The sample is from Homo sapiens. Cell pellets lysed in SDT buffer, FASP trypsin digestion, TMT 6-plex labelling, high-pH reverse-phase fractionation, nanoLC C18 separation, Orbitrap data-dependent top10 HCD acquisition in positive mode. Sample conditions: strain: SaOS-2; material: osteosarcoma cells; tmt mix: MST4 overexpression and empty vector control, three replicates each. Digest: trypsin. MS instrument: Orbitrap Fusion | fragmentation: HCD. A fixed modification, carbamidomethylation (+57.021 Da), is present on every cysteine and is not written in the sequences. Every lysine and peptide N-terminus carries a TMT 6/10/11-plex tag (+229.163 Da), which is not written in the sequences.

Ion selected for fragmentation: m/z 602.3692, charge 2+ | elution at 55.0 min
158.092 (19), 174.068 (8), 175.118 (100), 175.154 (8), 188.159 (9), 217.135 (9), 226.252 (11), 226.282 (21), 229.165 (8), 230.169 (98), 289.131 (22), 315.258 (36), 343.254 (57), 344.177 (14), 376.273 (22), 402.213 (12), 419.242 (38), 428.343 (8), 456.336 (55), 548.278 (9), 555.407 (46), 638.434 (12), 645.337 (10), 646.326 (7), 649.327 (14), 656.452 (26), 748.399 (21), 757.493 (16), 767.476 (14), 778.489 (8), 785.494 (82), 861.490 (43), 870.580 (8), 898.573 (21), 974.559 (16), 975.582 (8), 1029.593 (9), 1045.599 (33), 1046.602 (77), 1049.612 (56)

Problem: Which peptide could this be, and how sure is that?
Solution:
1. LLVTELMR 0.99

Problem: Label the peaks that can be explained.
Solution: y1 (175.118) | intact tag (230.169) | b5 (785.494) | b1 (343.254) | b2 (456.336) | b3 (555.407) | y7 (861.490) | y3 (419.242) | a1 (315.258) | b4 (656.452) | y2-NH3 (289.131) | y6 (748.399) | b6 (898.573) | y1-NH3 (158.092) | y5 (649.327) | b5-H2O (767.476) | y3-NH3 (402.213) | y4 (548.278) | a2 (428.343) | a6 (870.580)

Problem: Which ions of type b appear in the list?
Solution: b1, b2, b3, b4, b5 and b6.